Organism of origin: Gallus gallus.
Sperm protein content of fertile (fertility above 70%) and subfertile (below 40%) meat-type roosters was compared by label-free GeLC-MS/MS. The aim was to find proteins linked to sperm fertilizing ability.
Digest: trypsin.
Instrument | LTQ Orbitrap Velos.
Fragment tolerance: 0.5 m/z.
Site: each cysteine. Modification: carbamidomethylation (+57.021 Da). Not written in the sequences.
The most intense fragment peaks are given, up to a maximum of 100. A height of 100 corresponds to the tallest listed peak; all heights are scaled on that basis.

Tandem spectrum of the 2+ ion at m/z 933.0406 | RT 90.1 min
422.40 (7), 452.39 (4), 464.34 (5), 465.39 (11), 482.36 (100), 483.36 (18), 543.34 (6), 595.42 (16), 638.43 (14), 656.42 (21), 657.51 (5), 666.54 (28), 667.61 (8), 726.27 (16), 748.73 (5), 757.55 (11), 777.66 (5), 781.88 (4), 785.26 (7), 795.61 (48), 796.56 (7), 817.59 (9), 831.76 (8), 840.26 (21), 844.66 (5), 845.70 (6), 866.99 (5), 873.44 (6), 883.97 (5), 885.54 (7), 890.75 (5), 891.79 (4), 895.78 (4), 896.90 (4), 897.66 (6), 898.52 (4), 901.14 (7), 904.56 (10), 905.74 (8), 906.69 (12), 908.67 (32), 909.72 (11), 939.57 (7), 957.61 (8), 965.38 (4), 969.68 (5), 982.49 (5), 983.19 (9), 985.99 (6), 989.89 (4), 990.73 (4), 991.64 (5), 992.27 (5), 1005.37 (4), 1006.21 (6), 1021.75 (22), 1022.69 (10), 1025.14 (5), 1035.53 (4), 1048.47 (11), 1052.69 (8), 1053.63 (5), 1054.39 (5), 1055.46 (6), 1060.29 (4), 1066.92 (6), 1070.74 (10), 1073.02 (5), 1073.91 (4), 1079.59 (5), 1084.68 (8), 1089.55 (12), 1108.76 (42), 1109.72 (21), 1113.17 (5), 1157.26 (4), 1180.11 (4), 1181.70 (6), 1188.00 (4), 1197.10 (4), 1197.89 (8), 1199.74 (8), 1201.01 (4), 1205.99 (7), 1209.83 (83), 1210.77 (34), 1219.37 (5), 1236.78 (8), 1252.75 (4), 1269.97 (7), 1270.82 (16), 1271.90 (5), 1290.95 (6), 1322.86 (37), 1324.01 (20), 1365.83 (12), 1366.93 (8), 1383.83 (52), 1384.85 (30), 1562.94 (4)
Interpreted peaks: y4 (482.36) | y5 (595.42) | y6 (666.54) | y7 (795.61) | y8 (908.67) | y9 (1021.75) | y10 (1108.76) | y11 (1209.83) | y12 (1322.86) | y13++ (726.27) | y15++ (840.26) | y16++ (897.66) | b5 (543.34) | b6 (656.42) | b7 (757.55) | b8 (844.66) | b9 (957.61) | b10 (1070.74) | b11 (1199.74) | b12 (1270.82) | b13 (1383.83) | y4-H2O (464.34) | y4-NH3 (465.39) | b6-H2O (638.43) | b9-H2O (939.57) | b10-H2O (1052.69) | b11-H2O (1181.70) | b12-H2O (1252.75) | b13-H2O (1365.83) | y4 13C (483.36) | b6 13C (657.51) | y6 13C (667.61) | y7 13C (796.56) | y8 13C (909.72) | y9 13C (1022.69) | y10 13C (1109.72) | y11 13C (1210.77) | b12 13C (1271.90) | y12 13C (1324.01) | b13-H2O 13C (1366.93) | b13 13C (1384.85)
Suggested sequence: ADLDKLTSILEAIPPIR (0.99)
Chemical formula: C84H145N21O26; Calculated monoisotopic mass: 1864.0670 Da; Precursor error: -0.2 ppm; Share of listed intensity explained: 71%; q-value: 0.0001